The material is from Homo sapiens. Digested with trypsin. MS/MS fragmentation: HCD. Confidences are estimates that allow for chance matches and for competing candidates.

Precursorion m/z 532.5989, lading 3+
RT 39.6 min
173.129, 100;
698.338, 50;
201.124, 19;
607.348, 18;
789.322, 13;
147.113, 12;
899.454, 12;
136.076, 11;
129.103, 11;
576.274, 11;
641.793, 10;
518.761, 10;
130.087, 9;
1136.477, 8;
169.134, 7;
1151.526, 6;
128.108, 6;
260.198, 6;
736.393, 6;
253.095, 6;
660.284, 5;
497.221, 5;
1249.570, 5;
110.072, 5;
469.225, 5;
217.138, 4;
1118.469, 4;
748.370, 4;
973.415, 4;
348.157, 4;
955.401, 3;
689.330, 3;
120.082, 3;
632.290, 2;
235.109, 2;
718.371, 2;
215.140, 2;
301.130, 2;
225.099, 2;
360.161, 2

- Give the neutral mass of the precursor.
  The value is 1594.775 Da, the product of (m/z − 1.00728) and 3.

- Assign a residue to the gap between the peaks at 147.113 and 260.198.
  The gap comes to 113.085. The residue that fits is leucine or isoleucine (L/I), residue mass 113.084.

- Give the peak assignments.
  y1+ +K 147.11 | y2+ +I 260.20 | y5+ +PSY 607.35 | y6+ +E 736.39 | y7+ +Y 899.45 | y8++ +H 518.76 | y9++ +D 576.27 | y10++ +M 641.79 | y11++ +L 698.34 | b2+ +TV 201.12 | y1-H2O+ 129.10 | y1-NH3+ 130.09 | y11-H2O++ 689.33 | a2+ 173.13 | internal-DH-CO 225.10 | internal-DH 253.10 | internal-HY 301.13 | internal-PSY 348.16 | internal-LMD 360.16 | internal-LMDH 497.22 | imm. H 110.07 | imm. Y 136.08

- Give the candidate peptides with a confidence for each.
  - TVLMDHYEPSYIK, 0.99

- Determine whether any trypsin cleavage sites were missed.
  No missed sites.

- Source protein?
  Leucine-rich repeats and immunoglobulin-like domains protein 3 (LRIG3, Q6UXM1), residues 954 to 966.